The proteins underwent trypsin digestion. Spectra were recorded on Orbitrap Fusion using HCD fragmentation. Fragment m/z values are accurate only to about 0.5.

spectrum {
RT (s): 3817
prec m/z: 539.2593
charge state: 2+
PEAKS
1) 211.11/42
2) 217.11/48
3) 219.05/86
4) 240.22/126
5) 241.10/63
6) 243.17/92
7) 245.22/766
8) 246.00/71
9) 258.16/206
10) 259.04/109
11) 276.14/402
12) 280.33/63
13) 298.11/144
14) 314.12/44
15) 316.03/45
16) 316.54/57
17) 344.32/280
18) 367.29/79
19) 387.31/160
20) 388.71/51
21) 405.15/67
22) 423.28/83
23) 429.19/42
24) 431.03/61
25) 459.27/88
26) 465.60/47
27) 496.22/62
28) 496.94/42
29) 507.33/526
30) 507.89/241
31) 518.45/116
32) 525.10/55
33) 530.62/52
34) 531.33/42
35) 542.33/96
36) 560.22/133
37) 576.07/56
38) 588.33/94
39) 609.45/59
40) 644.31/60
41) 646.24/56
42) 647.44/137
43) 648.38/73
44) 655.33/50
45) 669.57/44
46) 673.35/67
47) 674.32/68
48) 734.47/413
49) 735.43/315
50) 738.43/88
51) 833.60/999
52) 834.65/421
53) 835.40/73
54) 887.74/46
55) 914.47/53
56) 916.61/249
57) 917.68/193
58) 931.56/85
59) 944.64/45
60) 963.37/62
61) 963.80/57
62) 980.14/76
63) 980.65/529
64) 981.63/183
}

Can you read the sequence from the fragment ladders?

For the precursor at m/z 539.2593 in charge state 2+, the neutral mass is 1076.504 Da.

y ladder, read from the C-terminal end, beginning with water plus a proton (19.018):
y2 276.14: +257.12 = a gap, perhaps A + W, or E + K/Q, or R + T
y3 405.15: +129.01 = E
y4 518.45: +113.30 = L/I
y5 647.44: +128.99 = E
y6 734.47: +87.03 = S
y7 833.60: +99.13 = V
y8 980.65: +147.05 = tentatively F, or M(+15.99)
From the final y ion to the whole peptide (MH+): 96.86 = P

Reading from the N-terminal end, the b series starts at a proton (1.007):
b2 245.22: +244.21 = a gap, perhaps D + E, or F + P, or L/I + M, or M(+15.99) + P
b3 344.32: +99.10 = V
b5 560.22: +215.90 = a gap, perhaps C + L/I, or D + T, or E + S
b6 673.35: +113.13 = L/I
b8 931.56: +258.21 = tentatively E + E
Delta (MH+ - H2O - last b): 127.94 = K/Q

From b 931.56, y 276.14 and the neutral mass: 129.18 = E

These steps get as far as P{147.05}VSELEE(K/Q), leaving the gaps open. L = Leu or Ile.

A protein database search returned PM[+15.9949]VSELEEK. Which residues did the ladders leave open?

147.05 Da is M[+15.9949], whose residues add up to 147.035.
The whole peptide comes to 1076.506 Da, against 1076.504 measured.

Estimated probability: 99%
Marked peaks: a2 at 217.11, b2 at 245.22, y2-H2O at 258.16, y2 at 276.14, b3 at 344.32, y3-H2O at 387.31, y3 at 405.15, y4 at 518.45, b5-H2O at 542.33, b5 at 560.22, y5 at 647.44, y5 isotope at 648.38, b6-H2O at 655.33, b6 at 673.35, y6 at 734.47, y7 at 833.60, y7 isotope at 834.65, b8 at 931.56, y8 at 980.65, y8 isotope at 981.63